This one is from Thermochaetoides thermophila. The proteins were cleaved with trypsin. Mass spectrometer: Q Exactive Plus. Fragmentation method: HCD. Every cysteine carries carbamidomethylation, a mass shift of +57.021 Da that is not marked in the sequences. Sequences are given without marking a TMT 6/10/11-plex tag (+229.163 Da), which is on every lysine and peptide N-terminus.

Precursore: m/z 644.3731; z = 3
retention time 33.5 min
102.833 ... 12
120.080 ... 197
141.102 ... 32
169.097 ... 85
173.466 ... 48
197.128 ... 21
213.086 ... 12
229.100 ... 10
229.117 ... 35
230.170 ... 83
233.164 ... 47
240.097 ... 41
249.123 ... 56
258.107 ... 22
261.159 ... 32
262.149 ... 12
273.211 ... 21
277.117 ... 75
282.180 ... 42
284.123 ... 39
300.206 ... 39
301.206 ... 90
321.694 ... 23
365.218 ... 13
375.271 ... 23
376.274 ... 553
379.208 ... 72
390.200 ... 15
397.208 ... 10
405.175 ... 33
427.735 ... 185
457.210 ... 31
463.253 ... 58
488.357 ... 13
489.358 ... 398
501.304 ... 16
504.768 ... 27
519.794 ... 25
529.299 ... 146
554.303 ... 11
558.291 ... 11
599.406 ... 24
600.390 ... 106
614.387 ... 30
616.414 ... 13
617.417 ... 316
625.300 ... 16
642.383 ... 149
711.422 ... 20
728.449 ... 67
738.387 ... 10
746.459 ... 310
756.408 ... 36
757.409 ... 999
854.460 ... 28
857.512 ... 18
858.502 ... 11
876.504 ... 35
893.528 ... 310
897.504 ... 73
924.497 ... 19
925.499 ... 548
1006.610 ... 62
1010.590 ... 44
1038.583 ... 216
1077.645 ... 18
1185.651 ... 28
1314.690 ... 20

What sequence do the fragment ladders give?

The precursor's neutral mass is 1930.097 Da, given m/z 644.3731 and charge 3+.

y series from the C-terminal end, starting value H2O + H+ (19.018):
y1 376.274: +357.256 = K(+229.16)
y2 489.358: +113.084 = L/I
y3 617.417: +128.059 = Q
y4 746.459: +129.042 = E
y5 893.528: +147.069 = F
y6 1006.610: +113.082 = L/I
y7 1077.645: +71.035 = A
How far from the last y ion to MH+? 853.46 = an open gap

The b-ion series, read from the N-terminus, with a start of 1.007 (one proton):
b1 301.206: +300.199 = A with the terminal +229.16
b3 529.299: +228.093 = possibly D + L/I, or E + V, or M + P, or N + N (order not shown)
b4 642.383: +113.084 = L/I
b5 757.409: +115.026 = D
b6 854.460: +97.051 = P
b7 925.499: +71.039 = A
b8 1038.583: +113.084 = L/I
b9 1185.651: +147.068 = F
b10 1314.690: +129.039 = E
(MH+ - H2O) less the final b ion: 598.40 = an open gap

Reading, N- to C-terminus: A<228.093>LDPALFEQLK (unresolved stretches are given as masses). L = Leu or Ile.

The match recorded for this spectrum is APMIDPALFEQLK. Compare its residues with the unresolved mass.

PM accounts for the 228.093 gap (calc. 228.093).
The peptide's calculated mass is 1930.100 Da.

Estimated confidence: 99%
Fragment annotation:
b5	757.409
y1	376.274
b7	925.499
y2	489.358
y3	617.417
y5	893.528
y4	746.459
b8	1038.583
imm F	120.080
b4	642.383
b3	529.299
y3-NH3	600.390
b1	301.206
int PA	169.097
whole tag	230.170
int FE	277.117
a7	897.504
y4-H2O	728.449
y6	1006.610
int FE-CO	249.123
int LF-CO	233.164
a8	1010.590
int PAL	282.180
int EQ-H2O	240.097
int DPA	284.123
int ID	229.117
y5-NH3	876.504
int FEQ	405.175
int LF	261.159
int PA-CO	141.102
int PMID	457.210
a4	614.387
b9	1185.651
b6	854.460
y3-H2O	599.406
int EQ	258.107
a1	273.211
b10	1314.690
y7	1077.645
int PMIDPA	625.300
a3	501.304
int LFE	390.200
y4-NH3 2+	365.218
int DP	213.086
int PALFE	558.291
int IDPA	397.208
int PM	229.100